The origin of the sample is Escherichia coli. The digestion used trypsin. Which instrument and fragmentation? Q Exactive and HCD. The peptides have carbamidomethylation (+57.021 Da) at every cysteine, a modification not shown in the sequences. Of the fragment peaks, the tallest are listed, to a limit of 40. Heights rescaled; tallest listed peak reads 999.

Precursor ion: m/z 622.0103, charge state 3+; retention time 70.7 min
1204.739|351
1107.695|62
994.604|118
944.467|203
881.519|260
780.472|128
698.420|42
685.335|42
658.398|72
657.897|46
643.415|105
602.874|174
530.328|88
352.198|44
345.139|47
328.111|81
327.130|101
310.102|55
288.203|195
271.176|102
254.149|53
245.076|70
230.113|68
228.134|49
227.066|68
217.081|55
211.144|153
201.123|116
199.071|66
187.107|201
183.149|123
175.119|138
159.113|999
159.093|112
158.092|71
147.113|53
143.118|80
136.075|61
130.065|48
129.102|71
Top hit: SVEDTQPLITHLIELR (confidence 99%)
PTMs: none | Formula: C82H138N22O27 | Calculated mass: 1863.0102 Da | Mass error: -0.6 ppm | Backbone bonds with an ion: 10 of 15 | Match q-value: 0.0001 | Order not fixed by the main ion series: S1-V2, E3-Q6, I13-E14
Annotation: 158.09 y1-NH3, 159.11 a2, 175.12 y1, 183.15 int(PL-CO), 187.11 b2, 199.07 int(DT-H2O), 211.14 int(PL), 217.08 int(DT), 227.07 int(ED-H2O), 230.11 int(TQ), 245.08 int(ED), 271.18 y2-NH3, 288.20 y2, 327.13 int(DTQ-H2O), 345.14 int(DTQ), 352.20 int(ITH), 530.33 y4, 602.87 y10^2, 643.42 y5, 657.90 y11-H2O^2, 658.40 y11-H2O^2+i, 780.47 y6, 881.52 y7, 994.60 y8, 1107.70 y9, 1204.74 y10